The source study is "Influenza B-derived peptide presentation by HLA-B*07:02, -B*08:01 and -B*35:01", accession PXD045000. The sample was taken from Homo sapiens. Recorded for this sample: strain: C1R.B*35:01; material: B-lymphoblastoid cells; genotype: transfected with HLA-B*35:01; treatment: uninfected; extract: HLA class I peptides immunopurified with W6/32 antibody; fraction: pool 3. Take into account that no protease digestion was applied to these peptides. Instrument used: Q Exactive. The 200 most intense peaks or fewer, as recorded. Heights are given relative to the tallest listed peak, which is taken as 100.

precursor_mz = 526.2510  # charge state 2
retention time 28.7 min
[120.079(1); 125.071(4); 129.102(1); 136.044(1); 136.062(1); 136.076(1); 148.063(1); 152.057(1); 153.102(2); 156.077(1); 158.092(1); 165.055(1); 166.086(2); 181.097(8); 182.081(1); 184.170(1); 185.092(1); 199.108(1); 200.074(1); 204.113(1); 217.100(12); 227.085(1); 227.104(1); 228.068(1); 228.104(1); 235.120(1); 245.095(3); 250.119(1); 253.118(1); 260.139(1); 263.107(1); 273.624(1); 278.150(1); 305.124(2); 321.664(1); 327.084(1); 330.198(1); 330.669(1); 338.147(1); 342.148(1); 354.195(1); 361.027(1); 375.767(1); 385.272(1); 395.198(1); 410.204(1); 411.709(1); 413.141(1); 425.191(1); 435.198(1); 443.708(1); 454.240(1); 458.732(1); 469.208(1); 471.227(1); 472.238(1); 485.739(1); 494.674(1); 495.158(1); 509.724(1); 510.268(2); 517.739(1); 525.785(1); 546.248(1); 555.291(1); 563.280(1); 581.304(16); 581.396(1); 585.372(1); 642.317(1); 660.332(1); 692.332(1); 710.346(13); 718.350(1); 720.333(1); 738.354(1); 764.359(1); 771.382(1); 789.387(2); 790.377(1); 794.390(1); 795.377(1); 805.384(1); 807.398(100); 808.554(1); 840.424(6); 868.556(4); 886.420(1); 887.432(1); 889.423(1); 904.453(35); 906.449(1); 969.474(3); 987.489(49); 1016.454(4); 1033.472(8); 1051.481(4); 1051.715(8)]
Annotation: y1 +F = 166.086, y2 +S = 253.118, y4 +RT = 510.268, y5 +A = 581.304, y6 +E = 710.346, y7 +P = 807.398, y8 +P = 904.453, b2 +M(+15.99)P = 245.095, b3 +P = 342.148, b8++ = 443.708, y6-H2O = 692.332, y7-H2O = 789.387, y7-NH3 = 790.377, y7-H2O++ = 395.198, b2-CH4SO = 181.097, b2-H2O = 227.085, b3-CH4SO = 278.150, b8-NH3++ = 435.198, a2 = 217.100, parent-NH3++ = 517.739, parent = 1051.481, internal PE-CO = 199.108, internal PE = 227.104, internal PEAR = 454.240, internal PEART = 555.291, internal PEARTS = 642.317, imm. F = 120.079
Likeliest peptide: M(+15.99)PPEARTSF
How sure: 99%
Formula: C45H70N12O15S
Calculated mass: 1050.4804 Da
Precursor error: +6.7 ppm
Share of listed intensity explained: 63%
Cleavages seen: 7 of 8
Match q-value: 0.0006
Protein match: YY1-associated protein 1 (YY1AP1, Q9H869)
Residues: 532-540
Taxon: Homo sapiens
Observed mass: 1050.487 Da
Residues the ladder does not order: R6-T7